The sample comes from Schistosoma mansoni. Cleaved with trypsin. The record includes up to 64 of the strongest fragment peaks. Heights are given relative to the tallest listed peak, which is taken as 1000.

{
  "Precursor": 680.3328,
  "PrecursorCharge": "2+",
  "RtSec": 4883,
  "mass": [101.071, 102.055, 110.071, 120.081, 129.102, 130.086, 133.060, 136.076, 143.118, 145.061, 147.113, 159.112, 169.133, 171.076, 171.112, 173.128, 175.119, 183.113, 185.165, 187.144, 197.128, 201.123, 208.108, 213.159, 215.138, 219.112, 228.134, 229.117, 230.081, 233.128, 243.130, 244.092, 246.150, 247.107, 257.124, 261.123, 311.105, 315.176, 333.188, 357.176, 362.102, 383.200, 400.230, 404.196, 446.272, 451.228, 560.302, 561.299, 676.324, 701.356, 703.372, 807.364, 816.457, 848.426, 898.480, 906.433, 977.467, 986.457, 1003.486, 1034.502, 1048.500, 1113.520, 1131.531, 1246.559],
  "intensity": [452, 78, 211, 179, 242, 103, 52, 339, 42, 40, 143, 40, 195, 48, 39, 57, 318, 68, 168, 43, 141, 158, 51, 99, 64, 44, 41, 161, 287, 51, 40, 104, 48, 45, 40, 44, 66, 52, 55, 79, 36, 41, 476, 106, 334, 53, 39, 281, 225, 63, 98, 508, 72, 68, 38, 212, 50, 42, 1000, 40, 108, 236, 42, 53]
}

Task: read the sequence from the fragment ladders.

Converting the precursor at m/z 680.3328 (2+) to neutral mass gives 1358.651 Da.

The y ladder begins at 19.018 (water plus a proton) and is read from the C-terminus:
y1 175.119: +156.101 = R
y3 333.188: +158.069 = a gap consistent with A + S, or G + T
y4 446.272: +113.084 = L/I
y5 561.299: +115.027 = D
y6 676.324: +115.025 = D
y7 807.364: +131.040 = M
y8 906.433: +99.069 = V
y9 1003.486: +97.053 = P
y11 1246.559: +243.073 = a gap consistent with D + Q, or E + N
Gap between the last y ion and the whole peptide (MH+): 113.10 = L/I

Series: b; read from: N-terminus; start: a proton (1.007):
b2 229.117: +228.110 = a gap consistent with D + L/I, or E + V, or M + P
b3 357.176: +128.059 = Q

b 229.117 plus y 1246.559 differs from the neutral mass plus two protons by 115.01 = D

These singly charged ions give only part of the sequence: LDQPVMDDL{158.069}R. L stands for leucine or isoleucine, which have the same mass.

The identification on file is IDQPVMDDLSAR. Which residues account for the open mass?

SA weighs 158.069, for the gap of 158.069.
The whole peptide comes to 1358.650 Da, against 1358.651 measured.

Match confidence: 99%
Peaks accounted for:
y_1	175.119
y_3	333.188
y_4	446.272
y_5	561.299
y_6	676.324
y_7	807.364
y_8	906.433
y_9	1003.486
y_11	1246.559
b_2	229.117
b_3	357.176
y_3-18	315.176
y_9-17	986.457
a_2	201.123
internal PV-28	169.133
internal PV	197.128
internal DQ	244.092
internal MDD	362.102
imm. Q	101.071